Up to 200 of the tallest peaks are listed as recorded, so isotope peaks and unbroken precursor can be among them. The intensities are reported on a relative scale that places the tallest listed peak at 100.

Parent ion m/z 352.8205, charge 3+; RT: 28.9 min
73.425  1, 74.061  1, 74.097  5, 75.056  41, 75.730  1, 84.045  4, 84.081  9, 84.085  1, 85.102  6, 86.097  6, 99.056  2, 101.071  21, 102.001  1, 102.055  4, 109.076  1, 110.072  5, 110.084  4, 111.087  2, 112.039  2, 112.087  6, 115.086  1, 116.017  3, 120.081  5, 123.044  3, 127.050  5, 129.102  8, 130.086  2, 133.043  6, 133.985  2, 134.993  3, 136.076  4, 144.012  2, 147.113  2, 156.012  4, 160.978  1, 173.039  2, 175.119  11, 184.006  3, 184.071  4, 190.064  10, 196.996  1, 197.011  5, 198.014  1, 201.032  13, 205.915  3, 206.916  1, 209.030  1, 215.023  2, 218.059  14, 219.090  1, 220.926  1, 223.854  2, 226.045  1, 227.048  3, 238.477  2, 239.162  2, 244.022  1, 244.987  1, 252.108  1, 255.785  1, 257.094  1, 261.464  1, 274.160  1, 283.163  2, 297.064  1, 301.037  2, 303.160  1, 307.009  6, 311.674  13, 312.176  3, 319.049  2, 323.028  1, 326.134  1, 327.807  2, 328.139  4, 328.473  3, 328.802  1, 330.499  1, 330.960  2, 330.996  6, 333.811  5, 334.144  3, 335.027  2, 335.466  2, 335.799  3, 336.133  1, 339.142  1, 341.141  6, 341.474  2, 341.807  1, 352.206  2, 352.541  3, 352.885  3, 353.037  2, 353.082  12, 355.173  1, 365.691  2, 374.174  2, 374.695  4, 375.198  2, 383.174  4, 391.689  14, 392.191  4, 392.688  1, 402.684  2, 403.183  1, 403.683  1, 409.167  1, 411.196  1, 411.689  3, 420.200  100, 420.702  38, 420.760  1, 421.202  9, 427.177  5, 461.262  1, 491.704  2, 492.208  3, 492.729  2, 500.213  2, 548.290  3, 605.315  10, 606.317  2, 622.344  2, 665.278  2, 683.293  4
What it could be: {"GC[+57.0215]GC[+57.0215]GSFRR": 0.99}
Mods: carbamidomethylation on C2 and carbamidomethylation on C4
Formula: C40H65N17O13S2
Calculated mass: 1055.4389 Da
Mass error: +0.7 ppm
Share of listed intensity explained: 46%
Backbone bonds with an ion: 6 of 8
Observed mass: 1055.440 Da
Specificity: one end was not made by the enzyme
Order not shown by the fragments: S6-R8
Peak labels:
R-NH3 immonium	112.087
F immonium	120.081
C(cam) immonium	133.043
y1	175.119
a2	190.064
b2	218.059
y6^3+	261.464
y4-H2O^2+	274.160
y4^2+	283.163
y5-NH3^2+	303.160
y5^2+	311.674
y5^2+ 13C	312.176
y8^3+	333.811
y8^3+ 13C	334.144
y6-NH3^2+	383.174
y6^2+	391.689
y6^2+ 13C	392.191
y7-H2O^2+	411.196
y7-NH3^2+	411.689
y7^2+	420.200
y7^2+ 13C	420.702
y7^2+ 13C2	421.202
y3-NH3	461.262
y8-NH3^2+	491.704
y8^2+	500.213
y4-NH3	548.290
y5-NH3	605.315
y5-NH3 13C	606.317
y5	622.344

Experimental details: The study covers Homo sapiens and Mus musculus. For digestion, trypsin was used. The experiment used Q Exactive as its mass spectrometer.